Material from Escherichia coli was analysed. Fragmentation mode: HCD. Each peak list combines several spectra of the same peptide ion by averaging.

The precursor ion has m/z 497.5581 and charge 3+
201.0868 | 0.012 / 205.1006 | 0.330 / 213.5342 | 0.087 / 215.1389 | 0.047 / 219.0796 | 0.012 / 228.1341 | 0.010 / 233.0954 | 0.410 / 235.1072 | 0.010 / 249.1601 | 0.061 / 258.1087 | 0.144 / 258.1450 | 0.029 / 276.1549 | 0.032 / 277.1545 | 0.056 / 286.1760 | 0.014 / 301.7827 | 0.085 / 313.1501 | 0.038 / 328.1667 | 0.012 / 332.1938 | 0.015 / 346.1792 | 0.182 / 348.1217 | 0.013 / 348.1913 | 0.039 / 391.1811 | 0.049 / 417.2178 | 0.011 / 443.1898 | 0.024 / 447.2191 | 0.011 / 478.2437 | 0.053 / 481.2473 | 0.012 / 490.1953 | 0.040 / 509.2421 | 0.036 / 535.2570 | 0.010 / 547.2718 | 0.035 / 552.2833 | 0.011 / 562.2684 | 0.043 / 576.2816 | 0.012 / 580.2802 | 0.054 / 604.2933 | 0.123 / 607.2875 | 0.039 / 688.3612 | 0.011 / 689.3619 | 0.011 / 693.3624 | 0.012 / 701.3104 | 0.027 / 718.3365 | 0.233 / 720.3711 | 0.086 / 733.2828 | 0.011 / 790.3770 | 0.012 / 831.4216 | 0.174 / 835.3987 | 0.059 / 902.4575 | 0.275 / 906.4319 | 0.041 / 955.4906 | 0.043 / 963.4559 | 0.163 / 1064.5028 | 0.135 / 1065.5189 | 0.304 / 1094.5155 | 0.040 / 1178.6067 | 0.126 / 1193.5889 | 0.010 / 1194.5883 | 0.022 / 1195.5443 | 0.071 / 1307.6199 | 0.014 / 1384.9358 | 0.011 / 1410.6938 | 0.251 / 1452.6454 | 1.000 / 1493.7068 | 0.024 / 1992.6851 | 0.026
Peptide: T(ph)MLYAINGGVDEK
Assignment confidence: tentative, 55%
Next best: TMLY(ph)AINGGVDEK, tentative, 45%
The doubt is over which residue is modified.
Ions assigned for the leading candidate:
276.1549: y2 +EK
391.1811: y3 +D
547.2718: y5 +GV
604.2933: y6 +G
718.3365: y7 +N
831.4216: y8 +I
902.4575: y9 +A
1065.5189: y10 +Y
1178.6067: y11 +L
258.1450: y2-H2O
701.3104: y7-NH3
328.1667: b3-H3PO4
562.2684: b5-H3PO4
348.1913: internal LYA